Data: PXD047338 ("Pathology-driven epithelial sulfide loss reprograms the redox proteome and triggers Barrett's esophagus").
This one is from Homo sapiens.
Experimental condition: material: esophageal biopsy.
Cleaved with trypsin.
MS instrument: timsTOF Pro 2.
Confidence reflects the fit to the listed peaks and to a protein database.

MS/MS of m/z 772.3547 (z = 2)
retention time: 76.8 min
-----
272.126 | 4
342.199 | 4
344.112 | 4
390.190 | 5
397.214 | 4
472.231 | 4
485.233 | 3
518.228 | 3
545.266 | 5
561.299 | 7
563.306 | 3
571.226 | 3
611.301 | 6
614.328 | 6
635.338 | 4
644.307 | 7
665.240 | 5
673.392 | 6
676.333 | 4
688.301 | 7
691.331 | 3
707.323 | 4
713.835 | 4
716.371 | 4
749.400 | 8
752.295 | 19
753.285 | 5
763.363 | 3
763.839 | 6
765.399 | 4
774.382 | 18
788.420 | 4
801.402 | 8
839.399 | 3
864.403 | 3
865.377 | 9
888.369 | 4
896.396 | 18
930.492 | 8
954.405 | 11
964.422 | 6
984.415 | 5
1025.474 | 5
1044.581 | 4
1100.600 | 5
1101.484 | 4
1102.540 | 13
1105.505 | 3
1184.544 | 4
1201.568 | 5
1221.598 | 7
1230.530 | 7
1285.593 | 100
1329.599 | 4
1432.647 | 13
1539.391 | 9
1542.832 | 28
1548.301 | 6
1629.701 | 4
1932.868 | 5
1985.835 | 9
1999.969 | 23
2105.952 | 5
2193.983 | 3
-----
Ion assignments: {"561.30": "y5", "676.33": "y6 +D", "839.40": "y7 +Y", "954.41": "y8 +D", "1101.48": "y9 +F", "1230.53": "y10 +E", "1329.60": "y11 +V", "763.84": "parent-NH3^2+"}
First choice: VDVEFDYDGPLM[Oxidation]K [fairly high, 90%]
Elemental formula: C69H102N14O24S
Matched intensity: 9%
Precursor neutral mass: 1542.695 Da
Order taken from the database: V1-D2, G9-K13
Probably mixed in: EVDVGLAADVGTLQR [z=2] - y6 673.39, y7 788.42, y9 930.49, y11 1100.60